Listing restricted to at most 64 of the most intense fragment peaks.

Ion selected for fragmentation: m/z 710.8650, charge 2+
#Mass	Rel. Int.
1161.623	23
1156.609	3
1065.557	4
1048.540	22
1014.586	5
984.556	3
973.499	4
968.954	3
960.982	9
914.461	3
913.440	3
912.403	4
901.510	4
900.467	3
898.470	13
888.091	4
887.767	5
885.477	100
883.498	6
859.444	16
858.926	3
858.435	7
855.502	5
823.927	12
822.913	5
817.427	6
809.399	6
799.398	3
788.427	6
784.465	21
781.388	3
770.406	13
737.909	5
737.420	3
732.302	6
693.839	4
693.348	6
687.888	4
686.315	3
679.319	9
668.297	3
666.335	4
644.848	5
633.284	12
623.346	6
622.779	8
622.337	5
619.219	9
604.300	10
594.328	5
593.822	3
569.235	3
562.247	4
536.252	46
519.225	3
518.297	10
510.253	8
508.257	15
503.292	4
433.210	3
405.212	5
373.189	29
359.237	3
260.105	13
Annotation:
b(2): 260.105
b(3): 373.189
int QLY: 405.212
a(4): 508.257
b(4)-NH3: 519.225
b(4): 536.252
y(6): 604.300
y(8)-H2O: 770.406
y(8): 788.427
b(7): 817.427
y(9): 885.477
y(10): 1048.540
y(11): 1161.623
Putative peptide: MQLYPAIDLSGGR
Confidence in the match: fairly confident, 90%
PTMs: none
Formula: C62H101N17O19S
Calculated mass: 1419.7180 Da
Precursor error: -1.8 ppm
Order not fixed by the main ion series: M1-Q2, A6-I7, D8-R13

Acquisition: Digest: trypsin. Instrument: LTQ Orbitrap Velos; fragmentation: CID.